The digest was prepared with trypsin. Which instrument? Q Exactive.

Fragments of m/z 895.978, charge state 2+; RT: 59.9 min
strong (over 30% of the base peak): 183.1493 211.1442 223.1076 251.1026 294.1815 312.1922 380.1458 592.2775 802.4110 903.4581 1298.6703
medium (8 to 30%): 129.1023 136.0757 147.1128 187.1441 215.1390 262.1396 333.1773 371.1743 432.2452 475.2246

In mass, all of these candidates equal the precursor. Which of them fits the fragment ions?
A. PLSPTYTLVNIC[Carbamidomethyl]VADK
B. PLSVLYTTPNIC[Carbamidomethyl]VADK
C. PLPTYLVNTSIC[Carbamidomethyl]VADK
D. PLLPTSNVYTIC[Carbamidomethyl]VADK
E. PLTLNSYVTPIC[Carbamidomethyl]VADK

Best fit: E
Matches among the b and y ions: 6 for A, 6 for B, 6 for C, 6 for D and 9 for E.

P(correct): 99%
Fragment matches:
147.1128  y1
262.1396  y2
333.1773  y3
432.2452  y4
592.2775  y5
802.4110  y7
903.4581  y8
211.1442  b2
312.1922  b3
129.1023  y1-H2O
294.1815  b3-H2O
183.1493  a2
187.1441  internal LT-CO
215.1390  internal LT
223.1076  internal SY-CO
251.1026  internal SY
371.1743  internal PIC[Carbamidomethyl]
136.0757  immonium Y